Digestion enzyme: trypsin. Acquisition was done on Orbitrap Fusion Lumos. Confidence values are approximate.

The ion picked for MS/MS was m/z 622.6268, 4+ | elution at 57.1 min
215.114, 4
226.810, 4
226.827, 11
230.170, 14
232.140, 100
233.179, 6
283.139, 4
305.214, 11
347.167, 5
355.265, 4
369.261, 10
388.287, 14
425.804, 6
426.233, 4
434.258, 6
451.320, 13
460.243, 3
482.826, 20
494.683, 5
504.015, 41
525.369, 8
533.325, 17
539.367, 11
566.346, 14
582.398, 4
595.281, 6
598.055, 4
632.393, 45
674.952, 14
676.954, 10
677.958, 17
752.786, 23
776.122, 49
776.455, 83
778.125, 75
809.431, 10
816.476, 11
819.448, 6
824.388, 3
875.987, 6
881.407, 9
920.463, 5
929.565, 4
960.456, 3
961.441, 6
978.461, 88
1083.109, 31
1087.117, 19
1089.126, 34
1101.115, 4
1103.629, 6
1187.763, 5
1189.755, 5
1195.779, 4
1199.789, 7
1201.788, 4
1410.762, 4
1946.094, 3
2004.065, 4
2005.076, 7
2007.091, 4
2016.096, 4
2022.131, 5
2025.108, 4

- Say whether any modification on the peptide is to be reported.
  Yes, the peptide has a TMTpro tag on the N-terminus, a TMTpro tag on K1 and a TMTpro tag on K5.

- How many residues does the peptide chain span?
  The peptide is 14 residues long.

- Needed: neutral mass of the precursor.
  2486.478 Da = 4 × (m/z − 1.00728).

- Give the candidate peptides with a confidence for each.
  (tmtpro)-K(tmtpro)LNIK(tmtpro)PGQTTFDGR
How sure: 0.99
Competing matches: nothing close

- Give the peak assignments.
  215.114: y2-NH3
232.140: y2
283.139: internal PGQ
305.214: tag ion
347.167: y3
369.261: b1^2+
425.804: b2^2+
482.826: b3^2+
504.015: b5^3+
539.367: b4^2+
595.281: y5
598.055: b8^3+
752.786: b12^3+
819.448: y12^2+
824.388: y7
875.987: y13^2+
881.407: y8
960.456: y9-H2O
961.441: y9-NH3
978.461: y9
1410.762: y10

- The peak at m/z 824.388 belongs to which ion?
  m/z 824.388 is labelled y7, which refers to the last 7 residues (QTTFDGR), charge 1+.

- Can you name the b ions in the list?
  b1, b2, b3, b4, b5, b8 and b12.